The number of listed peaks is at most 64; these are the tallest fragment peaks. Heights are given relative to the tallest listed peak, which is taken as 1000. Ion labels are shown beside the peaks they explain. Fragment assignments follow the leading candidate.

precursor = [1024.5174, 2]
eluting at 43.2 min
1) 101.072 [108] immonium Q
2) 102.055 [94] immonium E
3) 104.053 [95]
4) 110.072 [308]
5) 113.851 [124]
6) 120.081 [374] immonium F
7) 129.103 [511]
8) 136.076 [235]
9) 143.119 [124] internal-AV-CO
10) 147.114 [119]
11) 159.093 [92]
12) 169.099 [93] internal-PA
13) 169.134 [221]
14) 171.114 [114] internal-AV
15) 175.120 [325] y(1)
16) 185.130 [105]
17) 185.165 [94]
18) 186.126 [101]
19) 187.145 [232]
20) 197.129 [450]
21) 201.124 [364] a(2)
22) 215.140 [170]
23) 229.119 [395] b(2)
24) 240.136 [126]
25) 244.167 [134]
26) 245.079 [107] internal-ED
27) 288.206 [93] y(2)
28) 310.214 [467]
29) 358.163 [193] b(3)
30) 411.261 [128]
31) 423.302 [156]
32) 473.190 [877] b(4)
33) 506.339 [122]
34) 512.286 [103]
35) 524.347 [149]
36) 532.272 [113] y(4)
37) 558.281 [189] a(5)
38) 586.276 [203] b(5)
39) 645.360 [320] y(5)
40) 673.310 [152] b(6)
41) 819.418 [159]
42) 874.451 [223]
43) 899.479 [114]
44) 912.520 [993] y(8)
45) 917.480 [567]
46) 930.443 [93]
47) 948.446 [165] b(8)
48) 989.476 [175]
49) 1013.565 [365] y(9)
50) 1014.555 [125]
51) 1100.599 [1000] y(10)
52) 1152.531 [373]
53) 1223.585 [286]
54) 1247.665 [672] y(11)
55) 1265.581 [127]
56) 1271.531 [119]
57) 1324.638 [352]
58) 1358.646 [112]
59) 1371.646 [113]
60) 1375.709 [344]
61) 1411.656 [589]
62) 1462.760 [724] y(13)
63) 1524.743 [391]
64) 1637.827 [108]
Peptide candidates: {"DLEDISQFSTPAVLDEIR": 0.99}
PTMs: none
Monoisotopic mass: 2047.0110 Da
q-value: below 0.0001
From protein: Tim44-like domain-containing protein (DVU_2771, Q727T3)
Residues: 225-242
Protein's organism: Nitratidesulfovibrio vulgaris
Order taken from the database: D1-L2, P11-V13, D15-E16
Apparently also in the isolation window: TLPVILSTAYDSFQHDLK (2+), giving 147.114 [y(1)] | 215.140 [b(2)] | 411.261 [b(4)] | 512.286 [y(4)] | 524.347 [b(5)] | 874.451 [y(7)] | 989.476 [y(8)] | 1152.531 [y(9)] | 1411.656 [y(12)] | 1524.743 [y(13)] | 1637.827 [y(14)]

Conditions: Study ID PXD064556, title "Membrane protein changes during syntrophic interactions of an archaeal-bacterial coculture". The study covers Nitratidesulfovibrio vulgaris str. Hildenborough and Methanococcus maripaludis S2. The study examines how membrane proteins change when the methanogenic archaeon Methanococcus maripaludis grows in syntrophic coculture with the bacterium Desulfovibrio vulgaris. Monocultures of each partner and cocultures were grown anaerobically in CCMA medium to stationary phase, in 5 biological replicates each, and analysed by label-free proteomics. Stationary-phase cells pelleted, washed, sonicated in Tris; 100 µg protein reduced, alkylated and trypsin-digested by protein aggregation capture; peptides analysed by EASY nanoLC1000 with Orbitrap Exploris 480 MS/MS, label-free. Conditions of this sample: material: whole cells; medium: CCMA medium, anaerobic, 37 °C; time: stationary phase. Enzymatic digestion was performed using trypsin. The spectra come from Orbitrap Exploris 480, and fragmentation was by HCD.